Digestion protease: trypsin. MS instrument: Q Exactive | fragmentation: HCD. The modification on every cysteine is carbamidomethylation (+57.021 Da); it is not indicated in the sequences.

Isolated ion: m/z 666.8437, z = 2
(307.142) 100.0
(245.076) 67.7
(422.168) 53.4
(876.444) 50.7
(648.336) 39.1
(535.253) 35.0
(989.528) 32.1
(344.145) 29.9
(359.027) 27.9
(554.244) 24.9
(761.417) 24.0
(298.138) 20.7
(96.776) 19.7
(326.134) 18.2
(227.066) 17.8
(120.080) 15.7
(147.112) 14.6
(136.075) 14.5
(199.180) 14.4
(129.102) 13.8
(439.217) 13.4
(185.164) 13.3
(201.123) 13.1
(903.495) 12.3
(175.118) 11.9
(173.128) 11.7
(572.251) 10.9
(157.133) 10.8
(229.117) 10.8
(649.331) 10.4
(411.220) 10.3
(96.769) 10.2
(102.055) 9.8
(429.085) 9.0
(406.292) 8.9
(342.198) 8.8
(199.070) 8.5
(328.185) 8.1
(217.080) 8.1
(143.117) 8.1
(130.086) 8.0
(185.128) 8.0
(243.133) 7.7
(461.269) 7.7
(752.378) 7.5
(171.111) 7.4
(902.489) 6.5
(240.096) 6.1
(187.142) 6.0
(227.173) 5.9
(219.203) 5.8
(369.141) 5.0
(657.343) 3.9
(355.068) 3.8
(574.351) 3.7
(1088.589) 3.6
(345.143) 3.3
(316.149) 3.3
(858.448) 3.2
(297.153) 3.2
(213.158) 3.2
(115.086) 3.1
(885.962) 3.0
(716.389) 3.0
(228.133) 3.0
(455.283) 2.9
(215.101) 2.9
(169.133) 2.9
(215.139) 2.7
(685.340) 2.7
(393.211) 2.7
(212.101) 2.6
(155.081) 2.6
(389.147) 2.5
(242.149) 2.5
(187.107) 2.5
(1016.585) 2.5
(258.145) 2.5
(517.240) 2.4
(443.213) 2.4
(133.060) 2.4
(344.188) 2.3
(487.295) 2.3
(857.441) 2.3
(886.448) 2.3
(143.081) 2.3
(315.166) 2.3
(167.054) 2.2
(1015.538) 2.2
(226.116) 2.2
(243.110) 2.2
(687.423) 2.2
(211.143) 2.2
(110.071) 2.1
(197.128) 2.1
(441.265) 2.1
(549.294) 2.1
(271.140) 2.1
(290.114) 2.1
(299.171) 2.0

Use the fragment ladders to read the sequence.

Since the precursor at m/z 666.8437 has charge 2+, its neutral mass is 1331.673 Da.

In the y series, reading runs from the C-terminus and begins at water plus a proton (19.018):
y1 147.112: +128.094 = K
y2 307.142: +160.030 = C(+57.02)
y3 422.168: +115.026 = possibly D
y4 535.253: +113.085 = L/I
y5 648.336: +113.083 = L/I
y6 761.417: +113.081 = L/I
y7 876.444: +115.027 = D
y8 989.528: +113.084 = L/I
y9 1088.589: +99.061 = V
MH+ exceeds the last y ion by 244.09, corresponding to a gap, perhaps M(+15.99) + P

Stepping through the b ions from the N-terminus, beginning from a proton (1.007):
b2 245.076: +244.069 = a gap, perhaps D + E, or M(+15.99) + P
b3 344.145: +99.069 = V
b5 572.251: +228.106 = a gap, perhaps D + L/I, or E + V, or M + P
b6 685.340: +113.089 = L/I

What the steps support is {244.069}VLDLLL{115.026}CK; they leave the rest open. L stands for leucine or isoleucine, which have the same mass.

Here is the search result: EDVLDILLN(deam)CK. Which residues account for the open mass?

244.069 Da is ED, whose residues add up to 244.070.
115.026 Da is N(deam), whose residues add up to 115.027.
Total: 1331.664 Da calculated, 1331.673 Da from the precursor.

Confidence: highly likely, 90%
Explained peaks: [(102.055, "a1+"), (129.102, "y1-H2O+"), (130.086, "y1-NH3+"), (147.112, "y1+"), (185.164, "internal VL-CO"), (187.107, "internal DV-CO"), (199.180, "internal IL-CO"), (201.123, "internal LD-CO"), (213.158, "internal VL"), (215.101, "internal DV"), (217.080, "a2+"), (227.066, "b2-H2O+"), (227.173, "internal IL"), (229.117, "internal LD"), (245.076, "b2+"), (290.114, "y2-NH3+"), (307.142, "y2+"), (316.149, "a3+"), (326.134, "b3-H2O+"), (328.185, "internal DVL"), (342.198, "internal LDI"), (344.145, "b3+"), (389.147, "internal LN(deam)C"), (422.168, "y3+"), (439.217, "b4-H2O+"), (441.265, "internal VLDI"), (443.213, "internal DVLD"), (455.283, "internal LDIL"), (517.240, "y4-H2O+"), (535.253, "y4+"), (554.244, "b5-H2O+"), (572.251, "b5+"), (648.336, "y5+"), (657.343, "a6+"), (685.340, "b6+"), (761.417, "y6+"), (876.444, "y7+"), (989.528, "y8+"), (1088.589, "y9+")]